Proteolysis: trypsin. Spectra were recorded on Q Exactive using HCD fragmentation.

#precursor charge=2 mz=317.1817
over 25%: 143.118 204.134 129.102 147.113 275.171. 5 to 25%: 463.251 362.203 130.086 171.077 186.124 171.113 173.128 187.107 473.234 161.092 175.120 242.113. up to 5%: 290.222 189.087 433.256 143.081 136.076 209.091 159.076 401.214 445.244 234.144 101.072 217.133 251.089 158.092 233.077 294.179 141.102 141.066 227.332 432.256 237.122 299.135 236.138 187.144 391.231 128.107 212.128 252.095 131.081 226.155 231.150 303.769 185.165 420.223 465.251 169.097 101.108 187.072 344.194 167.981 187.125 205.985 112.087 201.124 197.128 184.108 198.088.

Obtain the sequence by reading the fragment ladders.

The precursor sits at m/z 317.1817 with charge 2+, so the neutral mass is 632.349 Da.

y ladder as read from the C-terminus, with water plus a proton (19.018) as the base:
y1 147.113: +128.095 = K
y2 204.134: +57.021 = G
y3 275.171: +71.037 = A
y4 362.203: +87.032 = S
y5 463.251: +101.048 = T
Subtracting the last y ion from MH+: 170.11 = a gap consistent with A + V, or G + L/I

Sequence with mass gaps: {170.11}TSAGK.

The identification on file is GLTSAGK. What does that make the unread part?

- GL: calculated 170.106, observed 170.11
Peptide mass: 632.349 Da (calculated).

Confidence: 0.98
Labelled peaks:
  101.108 imm K
  129.102 y1-H2O
  130.086 y1-NH3
  131.081 int. SA-CO
  141.066 int. SA-H2O
  143.118 a2
  147.113 y1
  159.076 int. SA
  161.092 int. TS-CO
  171.077 int. TS-H2O
  171.113 b2
  186.124 y2-H2O
  187.107 y2-NH3
  189.087 int. TS
  204.134 y2
  275.171 y3
  344.194 y4-H2O
  362.203 y4
  445.244 y5-H2O
  463.251 y5